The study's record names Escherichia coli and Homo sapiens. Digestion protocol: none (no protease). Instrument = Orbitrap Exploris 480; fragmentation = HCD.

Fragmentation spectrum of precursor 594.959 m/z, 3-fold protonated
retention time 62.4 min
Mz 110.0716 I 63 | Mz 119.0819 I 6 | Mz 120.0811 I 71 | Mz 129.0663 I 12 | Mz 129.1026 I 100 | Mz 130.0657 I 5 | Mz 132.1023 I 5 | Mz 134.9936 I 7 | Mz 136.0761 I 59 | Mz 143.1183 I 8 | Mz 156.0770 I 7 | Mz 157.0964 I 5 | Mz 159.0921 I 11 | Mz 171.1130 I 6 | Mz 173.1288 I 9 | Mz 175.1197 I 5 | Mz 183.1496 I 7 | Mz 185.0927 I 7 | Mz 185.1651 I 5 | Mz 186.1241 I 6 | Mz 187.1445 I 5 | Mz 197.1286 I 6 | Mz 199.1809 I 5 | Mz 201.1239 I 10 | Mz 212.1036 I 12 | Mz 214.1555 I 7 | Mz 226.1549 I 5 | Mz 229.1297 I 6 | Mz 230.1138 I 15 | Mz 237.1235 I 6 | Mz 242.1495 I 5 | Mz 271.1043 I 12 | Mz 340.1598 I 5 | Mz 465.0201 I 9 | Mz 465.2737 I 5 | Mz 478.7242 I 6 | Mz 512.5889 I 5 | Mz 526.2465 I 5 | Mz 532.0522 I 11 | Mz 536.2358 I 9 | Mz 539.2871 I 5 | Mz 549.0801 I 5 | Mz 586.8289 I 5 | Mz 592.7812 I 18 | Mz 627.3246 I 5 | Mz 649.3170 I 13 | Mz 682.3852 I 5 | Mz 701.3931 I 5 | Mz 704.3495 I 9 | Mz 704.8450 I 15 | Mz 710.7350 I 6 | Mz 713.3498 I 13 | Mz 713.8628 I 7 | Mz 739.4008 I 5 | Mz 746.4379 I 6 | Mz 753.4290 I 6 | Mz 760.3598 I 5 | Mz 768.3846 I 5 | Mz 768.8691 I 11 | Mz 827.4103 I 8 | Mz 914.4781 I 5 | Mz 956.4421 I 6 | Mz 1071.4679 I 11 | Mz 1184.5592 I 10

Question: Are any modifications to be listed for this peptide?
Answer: Modifications to report: none.

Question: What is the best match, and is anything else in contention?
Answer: GATQQILDEAERSLHD (0.99)

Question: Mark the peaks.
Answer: 271.1043 y2; 627.3246 y5; 956.4421 y8; 478.7242 y8²⁺; 1071.4679 y9; 536.2358 y9²⁺; 1184.5592 y10; 592.7812 y10²⁺; 649.3170 y11²⁺; 713.3498 y12²⁺; 129.0663 b2; 230.1138 b3; 827.4103 b8; 704.3495 y12-H2O²⁺; 704.8450 y12-NH3²⁺; 768.3846 y13-H2O²⁺; 768.8691 y13-NH3²⁺; 212.1036 b3-H2O; 340.1598 b4-H2O; 110.0716 immonium H

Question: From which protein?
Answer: T-complex protein 1 subunit beta (CCT2, P78371, Homo sapiens), residues 377 to 392.

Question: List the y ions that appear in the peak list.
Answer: y2, y5, y8, y9, y10, y11 and y12.

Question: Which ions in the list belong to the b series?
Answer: b2, b3 and b8.

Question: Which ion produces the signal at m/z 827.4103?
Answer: The signal at m/z 827.4103 is annotated b8: the first 8 residues (GATQQILD), charge 1+.